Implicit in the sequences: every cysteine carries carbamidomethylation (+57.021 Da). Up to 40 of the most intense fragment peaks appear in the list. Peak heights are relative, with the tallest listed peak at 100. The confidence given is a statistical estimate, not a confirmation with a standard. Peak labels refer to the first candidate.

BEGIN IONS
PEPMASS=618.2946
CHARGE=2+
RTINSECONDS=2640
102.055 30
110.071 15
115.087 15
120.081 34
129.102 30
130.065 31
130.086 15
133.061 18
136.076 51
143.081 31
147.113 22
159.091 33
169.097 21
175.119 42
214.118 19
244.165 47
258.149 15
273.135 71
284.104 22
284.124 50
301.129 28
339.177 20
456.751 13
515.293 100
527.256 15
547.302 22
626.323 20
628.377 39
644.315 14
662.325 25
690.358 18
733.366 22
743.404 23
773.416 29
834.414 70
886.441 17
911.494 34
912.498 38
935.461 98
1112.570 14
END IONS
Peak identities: 175.119 y1 +R; 547.302 y5; 662.325 y6 +D; 733.366 y7 +A; 834.414 y8 +T; 935.461 y9 +T; 301.129 b2 +NW; 644.315 y6-H2O; 284.104 b2-NH3; 273.135 a2; 159.091 imm. W
Best candidate: NWTTADLAGMR
Probability correct: 99%
Modifications: none | Theoretical neutral mass: 1234.5765 Da | Explained intensity: 35% | Species: Mycobacterium tuberculosis | Observed mass: 1234.575 Da
Probably mixed in: AAAAGGQVIAEPADIPSVGR, 3+, precursor 617.33. Ions: 143.081 b2; 214.118 b3; 515.293 y5; 527.256 b7; 626.323 b8; 628.377 y6; 743.404 y7; 911.494 y9

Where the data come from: Species in the dataset: Homo sapiens and Mycobacterium tuberculosis H37Rv. Recorded for this sample: material: exhaled breath condensate; extract: total protein, trypsin digest. The protease here was trypsin. The mass spectrometer was Q Exactive HF-X.